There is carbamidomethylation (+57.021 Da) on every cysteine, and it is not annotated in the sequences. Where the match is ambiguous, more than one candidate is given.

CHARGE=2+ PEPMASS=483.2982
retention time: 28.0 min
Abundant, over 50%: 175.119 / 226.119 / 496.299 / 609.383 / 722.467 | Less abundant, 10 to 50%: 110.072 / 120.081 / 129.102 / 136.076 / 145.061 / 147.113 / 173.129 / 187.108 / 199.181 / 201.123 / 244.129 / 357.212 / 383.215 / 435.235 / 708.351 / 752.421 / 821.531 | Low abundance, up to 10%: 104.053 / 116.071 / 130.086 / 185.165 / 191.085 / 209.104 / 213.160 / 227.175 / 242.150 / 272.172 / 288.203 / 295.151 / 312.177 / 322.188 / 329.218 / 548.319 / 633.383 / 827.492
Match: [Carbamyl]-TVLIIAHR
Match probability: 90%
Mods: carbamylation on the N-terminus
Calculated monoisotopic mass: 964.5818 Da
Precursor mass error: +0.0 ppm
Intensity explained: 76%
Bonds covered: 7 of 7
Annotated peaks: 110.072: Imm-H, 145.061: b1, 175.119: y1, 185.165: internal VL-CO, 199.181: internal LI-CO, 209.104: internal AH, 213.160: internal VL, 226.119: b2-H2O, 227.175: internal LI, 244.129: b2, 295.151: y2-NH3, 312.177: y2, 322.188: internal IAH, 329.218: a3, 357.212: b3, 383.215: y3, 496.299: y4, 609.383: y5, 722.467: y6, 821.531: y7

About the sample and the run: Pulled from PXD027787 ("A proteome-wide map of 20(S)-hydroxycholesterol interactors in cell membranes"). Origin (species): Mus musculus. Sample conditions: strain: NIH3T3; material: cell lysate; extract: biotinylated 20(S)-hydroxycholesterol probe pulldown. The proteins had been digested by trypsin. Fragmentation by HCD.